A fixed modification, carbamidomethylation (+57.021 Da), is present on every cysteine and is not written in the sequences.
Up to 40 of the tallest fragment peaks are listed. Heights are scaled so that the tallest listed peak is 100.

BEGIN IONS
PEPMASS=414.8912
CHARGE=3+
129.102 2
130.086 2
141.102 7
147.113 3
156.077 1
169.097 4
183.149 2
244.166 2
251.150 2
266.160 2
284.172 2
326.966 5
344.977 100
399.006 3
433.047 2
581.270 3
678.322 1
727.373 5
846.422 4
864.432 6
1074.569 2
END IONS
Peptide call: PAPLHSQDLHK (firm, 99%)
Chemical formula: C55H87N17O16; Calculated monoisotopic mass: 1241.6517 Da; Precursor mass error: +0.1 ppm; Cleavages seen: 5 of 10; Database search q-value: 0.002; Protein match: Tuberin (LOC113508080, A0A7E5X383); Position in protein: 1248-1258; Order taken from the database: P1-A2, P3-L4, S6-L9
Explained peaks: 147.113 -> y1 | 284.172 -> y2 | 727.373 -> y6 | 864.432 -> y7 | 1074.569 -> y9 | 169.097 -> b2 | 129.102 -> y1-18 | 130.086 -> y1-17 | 266.160 -> y2-18 | 141.102 -> a2 | 678.322 -> internal PLHSQD

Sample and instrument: The study's record names Spodoptera frugiperda and Trichoplusia ni. Experimental condition: strain: High Five; material: cells; extract: tryptic peptides, high pH reversed-phase prefractionated; method: MaxQuant Andromeda peak list, HCD FTMS. The digest was prepared with trypsin. Processing: isotope clusters collapsed and converted to charge 1; other peaks left as measured.